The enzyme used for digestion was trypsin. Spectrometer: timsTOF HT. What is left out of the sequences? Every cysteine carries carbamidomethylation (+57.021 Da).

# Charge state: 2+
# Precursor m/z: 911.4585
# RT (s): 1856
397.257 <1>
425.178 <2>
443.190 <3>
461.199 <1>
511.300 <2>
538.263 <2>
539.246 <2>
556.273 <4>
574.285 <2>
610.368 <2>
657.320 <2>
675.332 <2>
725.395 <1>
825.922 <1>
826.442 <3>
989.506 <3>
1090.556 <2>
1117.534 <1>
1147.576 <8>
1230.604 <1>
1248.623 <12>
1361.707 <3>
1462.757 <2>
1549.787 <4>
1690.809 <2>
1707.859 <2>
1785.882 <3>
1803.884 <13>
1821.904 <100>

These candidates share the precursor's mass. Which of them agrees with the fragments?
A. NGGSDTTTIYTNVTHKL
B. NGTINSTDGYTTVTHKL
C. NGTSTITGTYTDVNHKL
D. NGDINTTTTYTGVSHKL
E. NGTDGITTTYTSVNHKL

C = NGTSTITGTYTDVNHKL. Count of matched b and y ions: 4 for A, 5 for B, 18 for C, 4 for D and 7 for E.

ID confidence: firm, 99%
Interpreted peaks: 397.257 y3 | 511.300 y4 | 610.368 y5 | 725.395 y6 | 826.442 y7 | 989.506 y8 | 1090.556 y9 | 1147.576 y10 | 1248.623 y11 | 1361.707 y12 | 1462.757 y13 | 1549.787 y14 | 825.922 y15++ | 1707.859 y16 | 461.199 b5 | 574.285 b6 | 675.332 b7 | 1690.809 b16 | 1230.604 y11-H2O | 443.190 b5-H2O | 556.273 b6-H2O | 657.320 b7-H2O | 1821.904 precursor